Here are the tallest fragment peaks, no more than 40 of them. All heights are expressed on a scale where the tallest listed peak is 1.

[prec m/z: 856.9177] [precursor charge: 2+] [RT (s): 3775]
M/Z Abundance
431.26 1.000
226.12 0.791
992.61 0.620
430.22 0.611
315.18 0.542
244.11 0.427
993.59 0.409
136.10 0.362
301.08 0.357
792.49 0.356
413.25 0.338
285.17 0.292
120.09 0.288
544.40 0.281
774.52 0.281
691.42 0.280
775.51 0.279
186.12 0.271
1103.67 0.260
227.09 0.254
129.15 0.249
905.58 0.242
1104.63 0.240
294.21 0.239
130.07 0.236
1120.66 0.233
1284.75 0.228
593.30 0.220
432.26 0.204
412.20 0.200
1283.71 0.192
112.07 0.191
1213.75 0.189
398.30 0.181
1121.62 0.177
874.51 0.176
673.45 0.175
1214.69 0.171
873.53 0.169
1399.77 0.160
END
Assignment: [+42.0106]-SNADYQSLTFIHFK 99%
Precursor error: +0.2 ppm; Cleavages seen: 12 of 13; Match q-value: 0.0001; Observed mass: 1711.821 Da
What each peak is: 120.09 (imm(F)), 129.15 (y(1)-18), 130.07 (b(1)), 136.10 (imm(Y)), 226.12 (b(2)-18), 244.11 (b(2)), 294.21 (y(2)), 315.18 (b(3)), 412.20 (b(4)-18), 413.25 (y(3)-18), 430.22 (b(4)), 431.26 (y(3)), 432.26 (y(3) isotope), 544.40 (y(4)), 593.30 (b(5)), 673.45 (y(5)-18), 691.42 (y(5)), 774.52 (y(6)-18), 792.49 (y(6)), 905.58 (y(7)), 992.61 (y(8)), 993.59 (y(8) isotope), 1103.67 (y(9)-17), 1120.66 (y(9)), 1121.62 (y(9) isotope), 1283.71 (y(10))

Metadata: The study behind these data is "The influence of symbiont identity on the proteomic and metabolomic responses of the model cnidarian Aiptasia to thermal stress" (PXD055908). The biological source of the sample is Exaiptasia diaphana. The sample: material: host tissue fraction (symbionts removed). The peptides come from proteins digested with trypsin. How were the spectra acquired? On Orbitrap Fusion Lumos, using HCD. Fragment m/z values are accurate only to about 0.5.